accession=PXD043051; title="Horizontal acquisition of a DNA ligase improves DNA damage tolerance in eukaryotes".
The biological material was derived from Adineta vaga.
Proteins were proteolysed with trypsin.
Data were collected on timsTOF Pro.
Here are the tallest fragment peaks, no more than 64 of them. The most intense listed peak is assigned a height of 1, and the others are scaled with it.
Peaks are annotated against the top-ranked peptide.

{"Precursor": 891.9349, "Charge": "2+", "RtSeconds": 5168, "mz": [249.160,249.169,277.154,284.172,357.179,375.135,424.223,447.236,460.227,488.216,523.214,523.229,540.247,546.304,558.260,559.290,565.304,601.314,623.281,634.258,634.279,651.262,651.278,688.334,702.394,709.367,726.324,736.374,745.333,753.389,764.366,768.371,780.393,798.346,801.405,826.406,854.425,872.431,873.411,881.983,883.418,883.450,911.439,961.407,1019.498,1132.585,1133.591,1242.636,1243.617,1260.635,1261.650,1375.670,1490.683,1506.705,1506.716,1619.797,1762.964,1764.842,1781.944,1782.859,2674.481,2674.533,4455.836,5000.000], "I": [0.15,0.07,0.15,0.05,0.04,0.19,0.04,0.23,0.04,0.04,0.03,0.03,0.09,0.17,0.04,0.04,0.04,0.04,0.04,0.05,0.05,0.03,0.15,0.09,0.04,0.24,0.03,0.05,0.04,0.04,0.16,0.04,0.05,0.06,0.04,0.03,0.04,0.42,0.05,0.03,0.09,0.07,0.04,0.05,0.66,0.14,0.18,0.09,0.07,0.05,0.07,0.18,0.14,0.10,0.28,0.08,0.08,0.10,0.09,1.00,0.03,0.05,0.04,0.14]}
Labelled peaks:
284.172 → y2+
447.236 → y3+
546.304 → y4+
709.367 → y5+
872.431 → y6+
1019.498 → y7+
1132.585 → y8+
1260.635 → y9+
1375.670 → y10+
688.334 → y10++
1506.705 → y11+
1619.797 → y12+
277.154 → b2+
651.278 → b5+
764.366 → b6+
911.439 → b7+
1243.617 → y9-NH3+
634.258 → b5-NH3+
249.160 → a2+
736.374 → a6+
883.418 → parent-NH3++
1782.859 → parent+
357.179 → internal-DQL
375.135 → internal-MDQ
424.223 → internal-LFY
488.216 → internal-IMDQ
1133.591 → y8+ M+1
Putative IDs: {"YIMDQLFYYVYHK": 0.99}
Chemical formula: C88H119N17O21S; Calculated monoisotopic mass: 1781.8487 Da; Error: +3.7 ppm; Share of listed intensity explained: 68%; Backbone bonds with an ion: 11 of 12; Protein match: CRAL-TRIO domain-containing protein (BJG266_LOCUS4425, A0A818NSP9); Protein positions: 81-93; Neutral mass: 1781.855 Da; Residues the ladder does not order: H12-K13